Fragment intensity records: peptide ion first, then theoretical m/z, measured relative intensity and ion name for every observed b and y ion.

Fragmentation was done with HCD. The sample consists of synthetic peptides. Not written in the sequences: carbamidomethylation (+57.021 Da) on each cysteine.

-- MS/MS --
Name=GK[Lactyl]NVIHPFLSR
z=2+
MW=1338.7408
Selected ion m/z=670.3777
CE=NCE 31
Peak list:
175.119 = 56 = y1
258.145 = 59 = b2
262.151 = 27 = y2
310.182 = 13 = y5++
361.203 = 10 = b6++
372.188 = 63 = b3
375.235 = 11 = y3
378.711 = 8 = y6++
435.253 = 2 = y7++
471.256 = 39 = b4
483.264 = 1 = b8++
522.303 = 10 = y4
541.809 = 4 = y9++
584.340 = 15 = b5
619.356 = 100 = y5
641.867 = 2 = y10++
721.399 = 40 = b6
756.415 = 100 = y6
818.452 = 4 = b7
869.499 = 88 = y7
968.568 = 8 = y8
1078.604 = 4 = b9
1082.611 = 22 = y9
1165.636 = 4 = b10

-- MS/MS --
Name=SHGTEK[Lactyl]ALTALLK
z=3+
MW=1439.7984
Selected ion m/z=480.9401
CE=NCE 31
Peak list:
147.113 = 50 = y1
187.144 = 6 = y3++
222.663 = 1 = y4++
225.098 = 44 = b2
260.197 = 30 = y2
273.186 = 6 = y5++
282.120 = 8 = b3
329.729 = 7 = y6++
356.667 = 25 = b6++
373.281 = 17 = y3
383.167 = 19 = b4
392.185 = 17 = b7++
444.318 = 32 = y4
465.305 = 9 = y8++
499.251 = 11 = b9++
512.210 = 38 = b5
534.770 = 1 = b10++
545.366 = 100 = y5
658.450 = 66 = y6
712.326 = 47 = b6
729.487 = 63 = y7
783.363 = 41 = b7
896.447 = 3 = b8
929.603 = 4 = y8
997.495 = 1 = b9
1068.532 = 1 = b10

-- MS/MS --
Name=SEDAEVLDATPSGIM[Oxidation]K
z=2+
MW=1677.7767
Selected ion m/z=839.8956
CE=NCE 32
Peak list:
147.113 = 23 = y1
217.082 = 22 = b2
294.148 = 13 = y2
332.109 = 24 = b3
403.146 = 42 = b4
407.232 = 3 = y3
464.254 = 8 = y4
532.189 = 24 = b5
551.286 = 12 = y5
631.257 = 10 = b6
648.339 = 100 = y6
674.345 = 4 = y13++
744.341 = 11 = b7
749.386 = 12 = y7
820.423 = 45 = y8
930.405 = 7 = b9
935.450 = 33 = y9
1048.534 = 52 = y10
1128.505 = 2 = b11
1147.603 = 27 = y11
1272.559 = 1 = b13

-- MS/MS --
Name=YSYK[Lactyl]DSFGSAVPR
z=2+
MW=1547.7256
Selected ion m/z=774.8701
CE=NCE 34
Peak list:
175.119 = 22 = y1
251.103 = 16 = b2
272.172 = 47 = y2
371.240 = 10 = y3
414.166 = 1 = b3
442.277 = 6 = y4
529.309 = 8 = y5
568.291 = 2 = y10++
586.331 = 37 = y6
614.282 = 3 = b4
733.399 = 25 = y7
820.431 = 55 = y8
935.458 = 100 = y9
1135.574 = 45 = y10
1298.638 = 15 = y11
1385.670 = 8 = y12